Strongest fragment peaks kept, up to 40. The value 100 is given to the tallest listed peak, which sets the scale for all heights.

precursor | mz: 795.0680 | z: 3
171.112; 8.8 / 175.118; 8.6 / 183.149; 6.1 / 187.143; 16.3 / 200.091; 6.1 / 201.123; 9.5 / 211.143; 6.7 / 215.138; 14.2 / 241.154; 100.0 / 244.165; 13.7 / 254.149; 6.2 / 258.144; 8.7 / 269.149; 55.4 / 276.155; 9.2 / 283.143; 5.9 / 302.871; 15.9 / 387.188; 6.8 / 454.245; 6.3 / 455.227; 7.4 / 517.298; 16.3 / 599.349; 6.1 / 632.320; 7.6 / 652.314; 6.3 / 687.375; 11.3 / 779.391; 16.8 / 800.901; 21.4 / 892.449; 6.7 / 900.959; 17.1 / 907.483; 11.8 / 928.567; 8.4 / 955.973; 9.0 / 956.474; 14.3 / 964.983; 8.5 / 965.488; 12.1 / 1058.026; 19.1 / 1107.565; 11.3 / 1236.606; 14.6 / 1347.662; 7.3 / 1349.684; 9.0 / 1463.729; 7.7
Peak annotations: 276.155 y(2), 517.298 y(4), 632.320 y(5), 779.391 y(6), 907.483 y(7), 454.245 y(7)²⁺, 1107.565 y(9), 1236.606 y(10), 1349.684 y(11), 1463.729 y(12), 800.901 y(13)²⁺, 900.959 y(15)²⁺, 964.983 y(16)²⁺, 1058.026 y(17)²⁺, 269.149 b(2), 455.227 b(3), 1347.662 b(11), 258.144 y(2)-H2O, 387.188 y(3)-NH3, 892.449 y(15)-NH3²⁺, 955.973 y(16)-H2O²⁺, 956.474 y(16)-NH3²⁺, 652.314 b(5)-H2O, 241.154 a(2), 201.123 internal SI, 965.488 y(16)²⁺ isotope
Best hit: (+26)-ELWQSIHNLEAEKFDLQEK, 90%
Modifications: an acetaldehyde adduct on the N-terminus | Intensity explained: 76% | Backbone bonds with an ion: 14 of 18 | Neutral mass: 2382.182 Da

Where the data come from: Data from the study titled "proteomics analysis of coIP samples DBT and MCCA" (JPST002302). This sample is of Mus musculus origin. Conditions of this sample: genotype: wild type; treatment: anti-MCCA antibody pull-down. The proteins were cleaved with trypsin. Instrument used: Q Exactive. Fragmentation used: HCD.